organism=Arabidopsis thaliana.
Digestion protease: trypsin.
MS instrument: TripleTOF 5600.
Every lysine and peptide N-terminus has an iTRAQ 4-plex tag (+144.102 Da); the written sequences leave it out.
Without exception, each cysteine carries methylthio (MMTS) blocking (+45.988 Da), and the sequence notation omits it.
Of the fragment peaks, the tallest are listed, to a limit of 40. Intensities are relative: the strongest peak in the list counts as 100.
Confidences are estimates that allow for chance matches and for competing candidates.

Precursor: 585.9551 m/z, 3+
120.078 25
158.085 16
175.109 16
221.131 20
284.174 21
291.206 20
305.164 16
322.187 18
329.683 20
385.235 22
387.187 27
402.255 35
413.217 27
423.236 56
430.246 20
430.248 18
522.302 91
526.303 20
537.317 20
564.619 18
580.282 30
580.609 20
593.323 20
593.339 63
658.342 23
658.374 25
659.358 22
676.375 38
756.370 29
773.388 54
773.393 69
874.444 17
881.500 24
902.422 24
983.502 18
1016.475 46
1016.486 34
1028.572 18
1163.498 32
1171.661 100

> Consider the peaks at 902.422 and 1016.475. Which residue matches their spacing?
The observed gap, 114.053, agrees with the residue mass of asparagine (N), 114.043.

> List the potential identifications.
REIDDENM[+15.9949]AVTFR (confidence 99%)

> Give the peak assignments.
120.078 imm F, 305.164 y2-NH3, 322.187 y2, 329.683 b4 2+, 402.255 a2, 423.236 y3, 430.248 b2, 522.302 y4, 526.303 b3-NH3, 564.619 precursor-CH4SO 3+, 580.282 precursor-NH3 3+, 593.339 y5, 658.374 b4, 676.375 y6-CH4SO, 756.370 b5-NH3, 773.393 b5, 902.422 b6, 1016.475 b7, 1163.498 b8

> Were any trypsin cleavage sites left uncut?
Missed cleavages: 1; C-terminal to R1.

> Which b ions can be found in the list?
b2, b4, b5, b6, b7 and b8.

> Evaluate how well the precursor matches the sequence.
The calculated m/z is 585.9533, so the error is +3.1 ppm.

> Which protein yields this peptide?
MLP-like protein 328 (MLP328, Q9ZVF3), residues 73 to 85.